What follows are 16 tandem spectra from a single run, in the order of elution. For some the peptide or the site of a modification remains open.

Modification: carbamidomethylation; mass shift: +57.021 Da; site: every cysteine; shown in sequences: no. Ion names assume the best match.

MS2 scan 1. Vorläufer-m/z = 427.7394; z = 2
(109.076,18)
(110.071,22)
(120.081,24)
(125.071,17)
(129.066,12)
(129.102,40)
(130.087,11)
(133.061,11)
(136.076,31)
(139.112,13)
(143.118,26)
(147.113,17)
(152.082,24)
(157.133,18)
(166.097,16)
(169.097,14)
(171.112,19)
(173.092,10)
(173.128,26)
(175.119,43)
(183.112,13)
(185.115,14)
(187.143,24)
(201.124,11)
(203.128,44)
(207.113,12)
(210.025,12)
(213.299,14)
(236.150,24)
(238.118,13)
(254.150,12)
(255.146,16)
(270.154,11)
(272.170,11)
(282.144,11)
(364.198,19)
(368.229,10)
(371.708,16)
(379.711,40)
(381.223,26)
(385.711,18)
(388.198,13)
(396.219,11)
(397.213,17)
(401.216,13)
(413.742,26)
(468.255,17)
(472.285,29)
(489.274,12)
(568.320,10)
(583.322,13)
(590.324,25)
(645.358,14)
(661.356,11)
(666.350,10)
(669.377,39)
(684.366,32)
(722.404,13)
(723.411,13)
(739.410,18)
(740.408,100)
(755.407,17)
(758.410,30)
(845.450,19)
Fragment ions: none made
Ranking: unknown
Neutral mass: 853.464 Da

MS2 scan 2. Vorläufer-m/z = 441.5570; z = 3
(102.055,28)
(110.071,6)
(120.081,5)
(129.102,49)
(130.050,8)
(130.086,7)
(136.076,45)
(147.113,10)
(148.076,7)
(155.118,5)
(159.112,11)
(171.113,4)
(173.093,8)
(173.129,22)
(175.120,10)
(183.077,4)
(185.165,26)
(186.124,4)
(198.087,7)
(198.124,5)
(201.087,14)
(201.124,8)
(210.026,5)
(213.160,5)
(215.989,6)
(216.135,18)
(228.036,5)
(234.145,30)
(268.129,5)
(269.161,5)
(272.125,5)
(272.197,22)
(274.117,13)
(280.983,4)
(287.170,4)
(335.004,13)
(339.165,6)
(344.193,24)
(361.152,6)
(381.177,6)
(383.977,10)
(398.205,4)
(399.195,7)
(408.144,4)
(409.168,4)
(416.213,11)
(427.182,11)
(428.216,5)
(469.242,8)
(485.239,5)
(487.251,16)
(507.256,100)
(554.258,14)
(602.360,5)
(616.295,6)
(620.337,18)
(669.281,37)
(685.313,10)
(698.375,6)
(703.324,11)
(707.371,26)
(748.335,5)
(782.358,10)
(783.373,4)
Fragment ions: none made
Ranking: none found
Neutral mass: 1321.649 Da

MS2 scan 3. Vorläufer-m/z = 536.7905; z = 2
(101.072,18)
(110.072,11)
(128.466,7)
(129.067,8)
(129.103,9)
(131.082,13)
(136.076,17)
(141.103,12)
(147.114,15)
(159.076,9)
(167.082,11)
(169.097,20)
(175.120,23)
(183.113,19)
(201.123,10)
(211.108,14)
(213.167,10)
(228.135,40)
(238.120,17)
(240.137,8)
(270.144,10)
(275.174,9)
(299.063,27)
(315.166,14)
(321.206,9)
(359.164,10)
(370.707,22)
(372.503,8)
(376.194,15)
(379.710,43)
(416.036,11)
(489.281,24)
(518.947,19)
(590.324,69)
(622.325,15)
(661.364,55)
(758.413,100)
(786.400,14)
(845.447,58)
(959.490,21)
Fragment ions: 175.120 y(1), 376.194 y(3), 489.281 y(4), 590.324 y(5), 661.364 y(6), 758.413 y(7), 379.710 y(7)(2+), 845.447 y(8), 959.490 y(9), 228.135 b(2), 315.166 b(3), 359.164 y(3)-17, 370.707 y(7)-18(2+), 211.108 b(2)-17, 141.103 internal-PA-28, 169.097 internal-PA, 270.144 internal-PAT
Ranking: {"LNSPATLNSR": 0.99}
Modifications: none; Explained intensity: 65%; Neutral mass: 1071.566 Da

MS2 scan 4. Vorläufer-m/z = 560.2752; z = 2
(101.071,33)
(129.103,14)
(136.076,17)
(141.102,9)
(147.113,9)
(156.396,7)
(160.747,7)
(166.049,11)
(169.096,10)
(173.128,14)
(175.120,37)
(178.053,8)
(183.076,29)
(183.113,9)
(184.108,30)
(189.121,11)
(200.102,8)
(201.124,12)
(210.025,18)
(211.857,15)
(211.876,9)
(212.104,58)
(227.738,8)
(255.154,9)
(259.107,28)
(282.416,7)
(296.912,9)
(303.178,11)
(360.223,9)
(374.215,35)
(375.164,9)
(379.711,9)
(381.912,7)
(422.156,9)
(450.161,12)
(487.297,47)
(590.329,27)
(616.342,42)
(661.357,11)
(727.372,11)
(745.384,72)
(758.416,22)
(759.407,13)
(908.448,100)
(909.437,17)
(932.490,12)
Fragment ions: none made
Ranking: unidentified
Neutral mass: 1118.536 Da

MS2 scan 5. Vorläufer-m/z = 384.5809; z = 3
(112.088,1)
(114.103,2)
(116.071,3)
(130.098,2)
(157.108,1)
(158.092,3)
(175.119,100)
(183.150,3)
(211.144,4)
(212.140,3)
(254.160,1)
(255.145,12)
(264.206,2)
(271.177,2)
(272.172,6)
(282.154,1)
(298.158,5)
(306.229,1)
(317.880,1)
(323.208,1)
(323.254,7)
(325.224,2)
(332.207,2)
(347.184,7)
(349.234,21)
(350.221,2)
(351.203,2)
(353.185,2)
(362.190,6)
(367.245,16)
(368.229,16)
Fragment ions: none made
Ranking: no reliable match
Neutral mass: 1150.721 Da

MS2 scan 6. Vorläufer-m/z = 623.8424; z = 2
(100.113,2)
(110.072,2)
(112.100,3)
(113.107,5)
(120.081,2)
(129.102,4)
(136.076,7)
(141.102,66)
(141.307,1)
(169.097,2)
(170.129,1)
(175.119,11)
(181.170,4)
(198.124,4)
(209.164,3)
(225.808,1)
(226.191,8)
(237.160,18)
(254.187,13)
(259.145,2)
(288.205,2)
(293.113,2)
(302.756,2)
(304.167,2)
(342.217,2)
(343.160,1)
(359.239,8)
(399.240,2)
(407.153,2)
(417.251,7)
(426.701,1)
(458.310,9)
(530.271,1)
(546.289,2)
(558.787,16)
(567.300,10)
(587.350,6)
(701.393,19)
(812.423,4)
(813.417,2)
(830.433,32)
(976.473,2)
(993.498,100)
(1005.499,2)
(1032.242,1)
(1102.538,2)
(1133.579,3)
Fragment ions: 175.119 y(1), 288.205 y(2), 417.251 y(3), 546.289 y(4), 1005.499 y(8), 701.393 b(6), 830.433 b(7), 399.240 y(3)-18, 812.423 b(7)-18, 813.417 b(7)-17
Ranking: {"KIMIQSEELR": 0.50}
Neutral mass: 1245.670 Da

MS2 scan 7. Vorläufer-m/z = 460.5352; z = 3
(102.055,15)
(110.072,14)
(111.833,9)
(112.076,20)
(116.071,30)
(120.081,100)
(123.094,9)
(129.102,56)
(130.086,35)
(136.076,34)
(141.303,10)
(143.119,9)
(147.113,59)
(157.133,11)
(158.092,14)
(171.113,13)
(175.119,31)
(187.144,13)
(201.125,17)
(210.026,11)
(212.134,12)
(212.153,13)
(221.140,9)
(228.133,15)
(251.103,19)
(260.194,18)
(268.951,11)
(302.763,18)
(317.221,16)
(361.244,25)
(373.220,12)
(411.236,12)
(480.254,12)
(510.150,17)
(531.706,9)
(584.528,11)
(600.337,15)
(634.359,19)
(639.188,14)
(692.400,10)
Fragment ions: none made
Ranking: no peptide assigned
Neutral mass: 1378.584 Da

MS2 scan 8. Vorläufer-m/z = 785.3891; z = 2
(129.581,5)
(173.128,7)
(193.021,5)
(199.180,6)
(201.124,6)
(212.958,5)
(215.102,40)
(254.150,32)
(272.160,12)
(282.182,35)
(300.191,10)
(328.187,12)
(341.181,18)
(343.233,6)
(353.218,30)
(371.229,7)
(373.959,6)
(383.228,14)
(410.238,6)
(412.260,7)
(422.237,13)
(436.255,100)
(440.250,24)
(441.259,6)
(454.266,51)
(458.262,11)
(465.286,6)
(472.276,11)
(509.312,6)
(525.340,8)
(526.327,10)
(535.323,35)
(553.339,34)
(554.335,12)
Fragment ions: none made
Ranking: none found
Neutral mass: 1568.764 Da

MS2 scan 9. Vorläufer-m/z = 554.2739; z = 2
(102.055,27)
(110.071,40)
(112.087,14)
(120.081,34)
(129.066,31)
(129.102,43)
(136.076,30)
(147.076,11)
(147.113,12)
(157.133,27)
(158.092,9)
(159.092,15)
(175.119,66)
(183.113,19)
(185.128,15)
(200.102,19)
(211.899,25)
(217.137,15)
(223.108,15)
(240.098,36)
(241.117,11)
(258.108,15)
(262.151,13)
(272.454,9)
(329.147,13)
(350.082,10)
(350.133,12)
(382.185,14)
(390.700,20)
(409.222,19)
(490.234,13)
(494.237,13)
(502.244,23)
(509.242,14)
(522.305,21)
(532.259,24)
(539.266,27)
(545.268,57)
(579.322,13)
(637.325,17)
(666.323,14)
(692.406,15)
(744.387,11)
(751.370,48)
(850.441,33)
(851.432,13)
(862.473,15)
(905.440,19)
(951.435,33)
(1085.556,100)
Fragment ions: 175.119 y(1), 262.151 y(2), 409.222 y(3), 522.305 y(4), 637.325 y(5), 751.370 y(6), 850.441 y(7), 258.108 b(2), 158.092 y(1)-17, 240.098 b(2)-18, 102.055 a(1), 545.268 parent-18(2+), 329.147 internal-VND, 112.087 imm R-17, 120.081 imm F
Ranking: {"EQVNDLFSR": 0.99}
Modifications: none; Explained intensity: 36%; Neutral mass: 1106.533 Da

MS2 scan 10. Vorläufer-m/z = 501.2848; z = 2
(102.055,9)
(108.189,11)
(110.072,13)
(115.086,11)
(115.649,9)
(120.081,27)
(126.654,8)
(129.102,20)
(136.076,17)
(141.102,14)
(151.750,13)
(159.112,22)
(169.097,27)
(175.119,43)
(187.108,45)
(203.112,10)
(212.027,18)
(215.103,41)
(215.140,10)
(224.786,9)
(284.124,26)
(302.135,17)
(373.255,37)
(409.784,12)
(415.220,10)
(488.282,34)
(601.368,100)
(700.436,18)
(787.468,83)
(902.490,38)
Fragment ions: 175.119 y(1), 601.368 y(5), 700.436 y(6), 787.468 y(7), 215.103 b(2), 302.135 b(3), 284.124 b(3)-18, 187.108 a(2), 102.055 imm E
Ranking: {"DVSVAELLR": 0.80}
Neutral mass: 1000.555 Da

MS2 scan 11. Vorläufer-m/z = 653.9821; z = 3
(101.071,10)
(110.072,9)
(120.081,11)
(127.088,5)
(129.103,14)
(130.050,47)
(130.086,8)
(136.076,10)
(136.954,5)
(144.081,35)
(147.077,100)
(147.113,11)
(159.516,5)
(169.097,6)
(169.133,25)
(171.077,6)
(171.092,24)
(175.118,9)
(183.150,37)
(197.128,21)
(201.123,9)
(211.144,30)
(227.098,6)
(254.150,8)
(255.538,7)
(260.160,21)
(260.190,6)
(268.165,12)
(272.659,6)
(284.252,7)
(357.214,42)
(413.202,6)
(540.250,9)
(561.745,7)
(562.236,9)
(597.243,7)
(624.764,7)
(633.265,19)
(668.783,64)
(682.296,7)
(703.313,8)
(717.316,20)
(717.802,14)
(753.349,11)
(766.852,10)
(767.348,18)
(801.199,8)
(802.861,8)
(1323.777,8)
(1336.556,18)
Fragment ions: none made
Ranking: no peptide assigned
Neutral mass: 1958.924 Da

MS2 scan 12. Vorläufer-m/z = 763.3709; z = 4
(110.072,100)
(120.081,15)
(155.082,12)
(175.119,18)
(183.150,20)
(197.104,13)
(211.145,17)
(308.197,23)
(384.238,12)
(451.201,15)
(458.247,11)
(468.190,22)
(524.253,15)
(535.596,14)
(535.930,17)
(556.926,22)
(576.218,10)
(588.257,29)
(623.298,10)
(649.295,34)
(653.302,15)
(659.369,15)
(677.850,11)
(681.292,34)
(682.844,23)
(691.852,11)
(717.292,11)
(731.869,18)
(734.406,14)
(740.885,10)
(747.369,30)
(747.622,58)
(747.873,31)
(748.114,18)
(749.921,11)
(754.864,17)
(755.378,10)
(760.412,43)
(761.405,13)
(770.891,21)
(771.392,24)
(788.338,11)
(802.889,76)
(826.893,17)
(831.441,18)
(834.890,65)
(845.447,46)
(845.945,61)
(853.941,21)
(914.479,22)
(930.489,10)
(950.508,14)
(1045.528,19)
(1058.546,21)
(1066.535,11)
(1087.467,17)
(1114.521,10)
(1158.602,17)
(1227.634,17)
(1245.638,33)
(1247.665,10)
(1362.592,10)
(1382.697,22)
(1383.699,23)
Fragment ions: 175.119 y(1), 451.201 y(3), 588.257 y(4), 717.292 y(5), 788.338 y(6), 468.190 y(7)(2+), 576.218 y(9)(2+), 681.292 y(11)(2+), 834.890 y(14)(2+), 556.926 y(14)(3+), 384.238 b(3), 659.369 b(5), 760.412 b(6), 914.479 b(8), 1045.528 b(9), 1158.602 b(10), 1245.638 b(11), 1382.697 b(12), 691.852 b(12)(2+), 845.447 b(15)(2+), 950.508 b(17)(2+), 1058.546 b(19)(2+), 524.253 y(4)-64, 653.302 y(5)-64, 649.295 y(11)-64(2+), 802.889 y(14)-64(2+), 1227.634 b(11)-18, 682.844 b(12)-18(2+), 731.869 b(13)-17(2+), 747.369 parent-64(4+), 155.082 internal-PG, 183.150 internal-PI-28, 211.145 internal-PI, 308.197 internal-PPI, 623.298 internal-PGMLSH, 110.072 imm H, 120.081 imm F, 747.622 parent-64(4+) isotope, 747.873 parent-64(4+) 2nd isotope, 845.945 b(15)(2+) isotope, 1383.699 b(12) isotope
Ranking: {"RINFQTPGMLSHPPIPITDM(ox)AEHM(ox)ER": 0.99}
Modifications: oxidation on M20 and oxidation on M24; Explained intensity: 77%; Neutral mass: 3049.454 Da

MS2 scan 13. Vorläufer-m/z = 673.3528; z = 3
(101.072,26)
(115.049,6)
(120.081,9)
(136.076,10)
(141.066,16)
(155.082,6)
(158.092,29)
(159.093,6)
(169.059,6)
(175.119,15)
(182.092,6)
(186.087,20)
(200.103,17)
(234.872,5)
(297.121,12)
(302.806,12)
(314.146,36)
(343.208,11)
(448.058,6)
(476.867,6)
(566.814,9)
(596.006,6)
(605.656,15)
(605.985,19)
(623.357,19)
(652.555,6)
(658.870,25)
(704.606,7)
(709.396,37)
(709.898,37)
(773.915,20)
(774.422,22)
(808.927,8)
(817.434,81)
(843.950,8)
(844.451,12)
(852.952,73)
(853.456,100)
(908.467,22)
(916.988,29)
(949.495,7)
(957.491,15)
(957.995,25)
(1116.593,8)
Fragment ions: none made
Ranking: unidentified
Neutral mass: 2017.037 Da

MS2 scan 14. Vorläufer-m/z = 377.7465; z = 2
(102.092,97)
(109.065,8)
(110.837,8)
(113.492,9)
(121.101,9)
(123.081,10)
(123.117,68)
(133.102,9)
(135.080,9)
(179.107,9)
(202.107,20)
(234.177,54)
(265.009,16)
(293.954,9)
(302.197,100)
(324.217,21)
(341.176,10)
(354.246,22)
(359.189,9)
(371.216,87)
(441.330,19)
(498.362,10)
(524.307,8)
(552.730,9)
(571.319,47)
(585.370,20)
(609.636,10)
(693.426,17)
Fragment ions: none made
Ranking: not identified
Neutral mass: 753.478 Da

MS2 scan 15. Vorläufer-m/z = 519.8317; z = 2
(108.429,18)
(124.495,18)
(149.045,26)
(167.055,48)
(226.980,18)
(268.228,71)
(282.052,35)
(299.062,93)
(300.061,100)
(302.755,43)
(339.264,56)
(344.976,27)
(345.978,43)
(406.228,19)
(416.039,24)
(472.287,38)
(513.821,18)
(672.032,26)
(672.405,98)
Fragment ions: none made
Ranking: no confident match
Neutral mass: 1037.649 Da

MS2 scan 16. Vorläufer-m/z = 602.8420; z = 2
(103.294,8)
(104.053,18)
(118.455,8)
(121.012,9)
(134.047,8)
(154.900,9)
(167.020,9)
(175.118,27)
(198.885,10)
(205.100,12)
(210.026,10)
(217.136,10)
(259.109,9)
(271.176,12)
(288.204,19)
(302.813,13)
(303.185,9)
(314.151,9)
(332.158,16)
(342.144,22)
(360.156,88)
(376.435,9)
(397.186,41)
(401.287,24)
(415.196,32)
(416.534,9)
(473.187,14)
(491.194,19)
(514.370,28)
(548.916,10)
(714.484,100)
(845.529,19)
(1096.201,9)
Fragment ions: 175.118 y(1), 288.204 y(2), 401.287 y(3), 514.370 y(4), 714.484 y(6), 845.529 y(7), 259.109 b(2), 360.156 b(3), 491.194 b(4), 271.176 y(2)-17, 342.144 b(3)-18, 473.187 b(4)-18, 332.158 a(3), 104.053 imm M
Ranking: {"(pyro)-QFTMISLIIR": 0.99}
Modifications: cyclisation to pyroglutamate on the N-terminus; Explained intensity: 64%; Protein: RCG46046 (Astn1, A6ID38); Organism: Rattus norvegicus; Neutral mass: 1203.669 Da

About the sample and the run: Species listed for the study: Mus musculus and Rattus norvegicus. The digest was prepared with trypsin.